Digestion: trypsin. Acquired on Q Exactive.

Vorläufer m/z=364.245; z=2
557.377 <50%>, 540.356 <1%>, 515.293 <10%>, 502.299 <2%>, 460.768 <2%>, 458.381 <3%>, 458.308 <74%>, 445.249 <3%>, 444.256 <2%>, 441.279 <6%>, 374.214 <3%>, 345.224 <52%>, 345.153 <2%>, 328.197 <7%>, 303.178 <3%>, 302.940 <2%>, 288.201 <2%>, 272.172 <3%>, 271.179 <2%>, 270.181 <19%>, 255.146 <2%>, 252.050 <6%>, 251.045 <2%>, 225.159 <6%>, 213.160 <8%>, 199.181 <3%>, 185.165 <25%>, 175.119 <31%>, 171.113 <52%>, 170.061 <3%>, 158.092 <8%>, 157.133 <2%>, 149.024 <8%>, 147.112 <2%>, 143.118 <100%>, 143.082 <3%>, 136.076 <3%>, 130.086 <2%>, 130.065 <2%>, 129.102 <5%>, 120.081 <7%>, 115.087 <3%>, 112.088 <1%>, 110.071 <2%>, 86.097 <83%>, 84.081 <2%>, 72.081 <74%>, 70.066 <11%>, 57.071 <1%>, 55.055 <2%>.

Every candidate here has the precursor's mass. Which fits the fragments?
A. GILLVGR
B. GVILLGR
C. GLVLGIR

(C)
Matched b and y ions stand at 3 for A, 4 for B and 7 for C.

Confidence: 0.99
Labelled peaks: 72.08 immonium V, 86.10 immonium L/I, 112.09 immonium R-NH3, 143.12 a2, 158.09 y1-NH3, 171.11 b2, 175.12 y1, 185.17 internal LV-CO, 213.16 internal LV, 270.18 b3, 271.18 y2-NH3, 288.20 y2, 328.20 y3-NH3, 345.22 y3, 441.28 y4-NH3, 458.31 y4, 540.36 y5-NH3, 557.38 y5